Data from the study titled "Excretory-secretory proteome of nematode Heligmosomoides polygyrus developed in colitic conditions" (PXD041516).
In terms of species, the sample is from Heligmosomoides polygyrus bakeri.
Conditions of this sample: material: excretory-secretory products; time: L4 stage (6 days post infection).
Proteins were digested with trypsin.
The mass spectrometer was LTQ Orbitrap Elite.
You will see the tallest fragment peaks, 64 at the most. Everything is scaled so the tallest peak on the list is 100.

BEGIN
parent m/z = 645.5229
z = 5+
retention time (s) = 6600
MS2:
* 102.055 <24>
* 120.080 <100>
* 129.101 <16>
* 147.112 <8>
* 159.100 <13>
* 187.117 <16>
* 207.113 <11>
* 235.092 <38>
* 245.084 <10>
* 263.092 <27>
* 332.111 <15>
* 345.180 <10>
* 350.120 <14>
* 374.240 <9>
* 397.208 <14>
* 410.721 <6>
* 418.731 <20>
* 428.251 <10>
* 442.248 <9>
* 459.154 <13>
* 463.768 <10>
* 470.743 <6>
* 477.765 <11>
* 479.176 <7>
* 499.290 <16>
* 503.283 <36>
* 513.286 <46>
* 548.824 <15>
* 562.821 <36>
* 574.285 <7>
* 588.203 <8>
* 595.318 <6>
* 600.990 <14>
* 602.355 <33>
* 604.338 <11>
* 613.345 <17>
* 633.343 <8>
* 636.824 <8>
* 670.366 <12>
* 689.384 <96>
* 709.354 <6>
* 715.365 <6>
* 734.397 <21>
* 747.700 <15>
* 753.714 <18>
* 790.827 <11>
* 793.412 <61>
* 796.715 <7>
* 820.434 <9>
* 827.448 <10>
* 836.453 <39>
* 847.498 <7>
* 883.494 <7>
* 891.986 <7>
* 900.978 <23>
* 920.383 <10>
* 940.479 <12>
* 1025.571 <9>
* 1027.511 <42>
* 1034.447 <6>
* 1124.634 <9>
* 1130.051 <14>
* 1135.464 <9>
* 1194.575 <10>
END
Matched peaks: imm(F) 120.080, y6 689.384, b10++ 513.286, y7 836.453, y4 503.283, b11++ 562.821, y5 602.355, imm(E) 102.055, b17++ 900.978, y7++ 418.731, b21+++ 753.714, b12++ 613.345, y1-H2O 129.101, b17+++ 600.990, b21++ 1130.051, int. PMDD 459.154, b13++ 670.366, b9++ 477.765, b12-H2O++ 604.338, b22++ 1194.575, b16++ 827.448, y3 374.240, b10 1025.571, b11 1124.634, b8++ 442.248, y1 147.112, b18+++ 633.343, b17-H2O++ 891.986, int. DEFS 479.176, b8 883.494, b5 574.285, b22+++ 796.715, b20+++ 715.365
First choice: KDSDKPIVAAVTNEGKFPMDDEFSVENLK
Match probability: 0.99
Other contenders: n/a
Calculated mass: 3222.5755 Da
Precursor error: +0.8 ppm
Intensity explained: 60%
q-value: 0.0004
Source protein: protein disulfide-isomerase (HPBE_LOCUS18372, A0A183G8Y5)
Taxon: Heligmosomoides polygyrus
Order not shown by the fragments: K1-K5, P6-V8, E14-K16, M19-D20, N27-L28